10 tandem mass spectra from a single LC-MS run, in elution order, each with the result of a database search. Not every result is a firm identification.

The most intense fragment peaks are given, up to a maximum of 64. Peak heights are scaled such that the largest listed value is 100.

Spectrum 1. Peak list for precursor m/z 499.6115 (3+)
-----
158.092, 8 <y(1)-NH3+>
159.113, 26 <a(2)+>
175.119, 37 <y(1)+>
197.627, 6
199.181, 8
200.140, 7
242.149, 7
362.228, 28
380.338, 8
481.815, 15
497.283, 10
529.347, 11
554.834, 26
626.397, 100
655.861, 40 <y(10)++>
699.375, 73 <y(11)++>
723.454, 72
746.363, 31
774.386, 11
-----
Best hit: VSQVYLDTLFRR - very low

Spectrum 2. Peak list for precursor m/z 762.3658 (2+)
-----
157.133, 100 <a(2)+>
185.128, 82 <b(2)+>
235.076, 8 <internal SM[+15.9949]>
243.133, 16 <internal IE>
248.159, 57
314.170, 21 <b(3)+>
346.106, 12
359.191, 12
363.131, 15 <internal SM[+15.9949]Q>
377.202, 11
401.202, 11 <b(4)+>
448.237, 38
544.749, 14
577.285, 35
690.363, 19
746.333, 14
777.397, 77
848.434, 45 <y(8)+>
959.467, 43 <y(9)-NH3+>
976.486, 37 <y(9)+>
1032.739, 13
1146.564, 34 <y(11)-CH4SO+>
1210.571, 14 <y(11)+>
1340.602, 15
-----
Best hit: AIESM[+15.9949]QSSLE[+14.0157]AEAK - very low; else AIESM[+15.9949]QSSLEAE[+14.0157]AK - very low
Too few site-determining ions to place the modification firmly.

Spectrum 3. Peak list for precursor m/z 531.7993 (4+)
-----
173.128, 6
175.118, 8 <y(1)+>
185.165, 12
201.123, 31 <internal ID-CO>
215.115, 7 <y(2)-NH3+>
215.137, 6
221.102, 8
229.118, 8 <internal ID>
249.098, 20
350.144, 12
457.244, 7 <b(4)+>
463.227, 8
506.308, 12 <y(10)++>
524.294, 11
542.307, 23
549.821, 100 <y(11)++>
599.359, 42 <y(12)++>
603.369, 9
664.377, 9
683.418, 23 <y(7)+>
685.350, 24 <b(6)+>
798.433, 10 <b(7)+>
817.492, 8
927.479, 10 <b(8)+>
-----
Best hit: KAD[+14.0157]QIDLEVSTARPGVVVGR - very low; else KADQID[+14.0157]LEVSTARPGVVVGR - very low; else K[+14.0157]ADQIDLEVSTARPGVVVGR - very low
Too few site-determining ions to place the modification firmly.

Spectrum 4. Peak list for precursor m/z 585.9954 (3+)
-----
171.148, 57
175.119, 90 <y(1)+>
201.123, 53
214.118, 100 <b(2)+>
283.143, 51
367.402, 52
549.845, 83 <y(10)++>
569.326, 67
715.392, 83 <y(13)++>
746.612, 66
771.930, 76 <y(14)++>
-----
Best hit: VNIDTDNRLAITAAIR - high
Matched intensity: 56%
Bond coverage: 4 of 15

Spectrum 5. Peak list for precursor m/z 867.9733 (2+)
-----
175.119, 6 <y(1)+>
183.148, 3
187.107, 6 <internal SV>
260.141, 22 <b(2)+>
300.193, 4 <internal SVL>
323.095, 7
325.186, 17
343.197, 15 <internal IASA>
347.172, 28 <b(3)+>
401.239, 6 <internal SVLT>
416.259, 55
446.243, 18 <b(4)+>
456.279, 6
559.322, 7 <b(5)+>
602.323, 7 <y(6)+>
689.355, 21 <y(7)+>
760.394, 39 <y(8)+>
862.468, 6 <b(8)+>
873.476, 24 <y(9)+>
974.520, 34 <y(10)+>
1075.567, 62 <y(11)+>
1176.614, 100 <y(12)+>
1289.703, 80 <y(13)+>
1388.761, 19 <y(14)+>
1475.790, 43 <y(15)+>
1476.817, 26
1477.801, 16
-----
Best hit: MKSVLTTTIASAD[+14.0157]LGGR - low; else MKSVLTTTIASADLGGR[+14.0157] - very low
Too few site-determining ions to place the modification firmly.

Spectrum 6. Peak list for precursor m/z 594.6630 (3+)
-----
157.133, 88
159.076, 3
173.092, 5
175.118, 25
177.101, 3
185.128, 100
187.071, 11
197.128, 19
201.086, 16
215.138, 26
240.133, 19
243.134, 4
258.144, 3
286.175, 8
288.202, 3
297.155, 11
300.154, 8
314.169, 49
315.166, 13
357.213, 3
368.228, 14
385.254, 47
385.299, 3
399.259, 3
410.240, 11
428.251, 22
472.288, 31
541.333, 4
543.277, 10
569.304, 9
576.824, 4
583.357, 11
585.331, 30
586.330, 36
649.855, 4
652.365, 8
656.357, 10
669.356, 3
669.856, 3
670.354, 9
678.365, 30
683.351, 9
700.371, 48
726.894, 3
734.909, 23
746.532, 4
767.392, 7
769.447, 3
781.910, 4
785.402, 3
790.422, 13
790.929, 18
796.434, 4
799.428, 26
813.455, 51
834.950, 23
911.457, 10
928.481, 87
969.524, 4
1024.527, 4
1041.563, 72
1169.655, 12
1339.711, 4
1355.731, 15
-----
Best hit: unknown

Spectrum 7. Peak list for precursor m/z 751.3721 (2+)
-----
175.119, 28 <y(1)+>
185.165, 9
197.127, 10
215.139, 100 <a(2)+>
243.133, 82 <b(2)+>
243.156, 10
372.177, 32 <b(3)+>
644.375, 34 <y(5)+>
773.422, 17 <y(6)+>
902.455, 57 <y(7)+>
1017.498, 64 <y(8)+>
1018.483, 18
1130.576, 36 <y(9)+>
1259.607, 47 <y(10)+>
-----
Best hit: LEELDEELAVE[+57.0215]R - moderate

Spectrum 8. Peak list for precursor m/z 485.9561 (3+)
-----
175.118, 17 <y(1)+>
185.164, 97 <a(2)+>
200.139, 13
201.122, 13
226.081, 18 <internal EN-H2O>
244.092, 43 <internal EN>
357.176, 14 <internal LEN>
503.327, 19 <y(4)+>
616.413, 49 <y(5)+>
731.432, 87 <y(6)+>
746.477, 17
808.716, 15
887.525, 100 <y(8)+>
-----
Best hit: VLENLGVDLTKVR - high
Matched intensity: 88%
Bond coverage: 5 of 12

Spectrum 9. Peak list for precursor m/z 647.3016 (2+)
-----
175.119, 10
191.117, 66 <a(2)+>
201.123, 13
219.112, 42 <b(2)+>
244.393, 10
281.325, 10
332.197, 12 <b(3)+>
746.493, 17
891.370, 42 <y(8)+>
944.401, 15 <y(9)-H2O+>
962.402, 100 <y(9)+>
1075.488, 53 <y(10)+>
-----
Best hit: AFIAEYIEGATS plus a sodium ion in place of a proton (+21.982 Da), site not determined - low

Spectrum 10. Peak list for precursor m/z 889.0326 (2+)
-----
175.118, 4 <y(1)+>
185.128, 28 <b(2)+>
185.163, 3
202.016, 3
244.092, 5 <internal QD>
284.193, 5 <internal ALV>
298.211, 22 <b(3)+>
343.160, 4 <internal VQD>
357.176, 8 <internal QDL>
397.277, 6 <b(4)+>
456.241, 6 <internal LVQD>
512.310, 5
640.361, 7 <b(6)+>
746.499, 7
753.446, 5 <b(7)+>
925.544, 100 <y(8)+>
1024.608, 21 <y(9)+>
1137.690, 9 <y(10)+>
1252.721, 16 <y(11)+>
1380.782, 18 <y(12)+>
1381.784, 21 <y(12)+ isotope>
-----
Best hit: IALVQDLVPVLE[+14.0157]QVAR - moderate

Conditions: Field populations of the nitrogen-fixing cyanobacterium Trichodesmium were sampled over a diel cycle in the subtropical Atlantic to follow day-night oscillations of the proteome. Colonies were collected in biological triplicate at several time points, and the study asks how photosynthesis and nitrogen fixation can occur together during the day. Experimental condition: organism: Trichodesmium; material: colonies of mixed morphology; setting: open ocean surface, subtropical Atlantic; extract: SDS protein extract, tryptic digest. Digest: trypsin. Data were collected on Q Exactive HF.